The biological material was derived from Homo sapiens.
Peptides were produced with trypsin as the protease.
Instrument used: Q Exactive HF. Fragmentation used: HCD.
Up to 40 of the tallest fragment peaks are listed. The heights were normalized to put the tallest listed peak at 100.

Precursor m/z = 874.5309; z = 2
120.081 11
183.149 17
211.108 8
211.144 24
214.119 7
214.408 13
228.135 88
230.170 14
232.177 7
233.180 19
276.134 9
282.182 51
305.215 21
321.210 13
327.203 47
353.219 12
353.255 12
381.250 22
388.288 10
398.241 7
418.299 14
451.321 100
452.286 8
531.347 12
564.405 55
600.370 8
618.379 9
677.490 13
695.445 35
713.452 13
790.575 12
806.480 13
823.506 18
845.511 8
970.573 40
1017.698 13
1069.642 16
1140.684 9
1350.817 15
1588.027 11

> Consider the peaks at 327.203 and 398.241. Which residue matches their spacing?
Gap: 71.038 | Match: alanine (A) | Residue mass: 71.037

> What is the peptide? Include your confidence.
1) LNVAPLAVFQMLK(tmtpro), 99%

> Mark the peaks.
y1 at 451.32; b2 at 228.14; y2 at 564.41; int(APL) at 282.18; b3 at 327.20; y5 at 970.57; y3 at 695.45; int(PL) at 211.14; int(VAPL) at 381.25; whole tag at 305.22; y4 at 823.51; int(PL-CO) at 183.15; y6 at 1069.64; y9 at 1350.82; y4-NH3 at 806.48; int(APLA) at 353.22; imm(F) at 120.08; int(FQ) at 276.13; y7 at 1140.68; b2-NH3 at 211.11; b4 at 398.24; int(NV) at 214.12

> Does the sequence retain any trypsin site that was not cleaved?
None.

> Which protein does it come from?
Mitotic-spindle organizing protein 2A (MZT2A, Q6P582), residues 65 to 77; it is shared, with other genes numbering 1.